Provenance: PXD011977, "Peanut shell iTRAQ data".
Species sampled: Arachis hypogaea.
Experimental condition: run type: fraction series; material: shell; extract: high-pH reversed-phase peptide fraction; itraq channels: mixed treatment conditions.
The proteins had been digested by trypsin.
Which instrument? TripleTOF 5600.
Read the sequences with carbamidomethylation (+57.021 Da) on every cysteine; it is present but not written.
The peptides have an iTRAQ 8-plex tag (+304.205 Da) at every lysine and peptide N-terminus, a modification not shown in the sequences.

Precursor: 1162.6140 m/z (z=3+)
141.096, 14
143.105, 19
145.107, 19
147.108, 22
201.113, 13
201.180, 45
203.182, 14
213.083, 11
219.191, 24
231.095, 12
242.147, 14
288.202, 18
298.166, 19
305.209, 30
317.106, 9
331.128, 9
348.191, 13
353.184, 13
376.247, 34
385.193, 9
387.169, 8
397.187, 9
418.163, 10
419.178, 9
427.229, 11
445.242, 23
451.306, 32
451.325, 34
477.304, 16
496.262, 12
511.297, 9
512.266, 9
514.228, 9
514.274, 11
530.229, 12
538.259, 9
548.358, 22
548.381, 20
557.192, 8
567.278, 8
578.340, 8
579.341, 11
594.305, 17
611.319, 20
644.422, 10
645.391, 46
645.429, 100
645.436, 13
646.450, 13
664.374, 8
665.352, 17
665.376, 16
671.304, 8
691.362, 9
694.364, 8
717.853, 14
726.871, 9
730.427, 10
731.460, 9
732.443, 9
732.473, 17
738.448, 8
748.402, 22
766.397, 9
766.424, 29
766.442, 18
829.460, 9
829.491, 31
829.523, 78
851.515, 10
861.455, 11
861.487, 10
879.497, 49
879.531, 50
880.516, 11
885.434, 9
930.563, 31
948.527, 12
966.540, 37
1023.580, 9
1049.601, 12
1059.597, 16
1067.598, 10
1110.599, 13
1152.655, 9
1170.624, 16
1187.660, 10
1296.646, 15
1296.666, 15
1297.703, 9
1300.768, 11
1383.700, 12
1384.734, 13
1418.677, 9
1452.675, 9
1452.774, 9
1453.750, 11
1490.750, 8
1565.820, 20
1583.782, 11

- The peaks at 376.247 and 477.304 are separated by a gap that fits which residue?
  Here the gap is 101.057, a match for threonine (T) with its residue mass of 101.048.

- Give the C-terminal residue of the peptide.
  Lysine, i.e. K.

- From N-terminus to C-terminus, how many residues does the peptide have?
  It contains 28 residues.

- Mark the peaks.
  int TND at 331.128, b1 at 376.247, y1 at 451.325, b2 at 477.304, y2 at 548.381, b3 at 578.340, y3 at 645.429, b4 at 665.376, y4 at 732.443, b5-H2O at 748.402, b5 at 766.424, y5 at 829.523, a6 at 851.515, b6-H2O at 861.487, b6 at 879.497, y6 at 930.563, b7-H2O at 948.527, b7 at 966.540, y7 at 1059.597, b8 at 1067.598, y8-NH3 at 1170.624, y8 at 1187.660, b10 at 1296.666, b11 at 1383.700, b13-H2O at 1565.820, b13 at 1583.782

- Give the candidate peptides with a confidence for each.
  ATTSTISTNDSSLASTITELQETPSPPK
Confidence: 99%
Close rivals: none in contention

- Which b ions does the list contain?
  b1, b2, b3, b4, b5, b6, b7, b8, b10, b11 and b13.

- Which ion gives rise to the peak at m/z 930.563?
  The peak at m/z 930.563 is assigned to y6, which represents the last 6 residues (TPSPPK), charge 1+.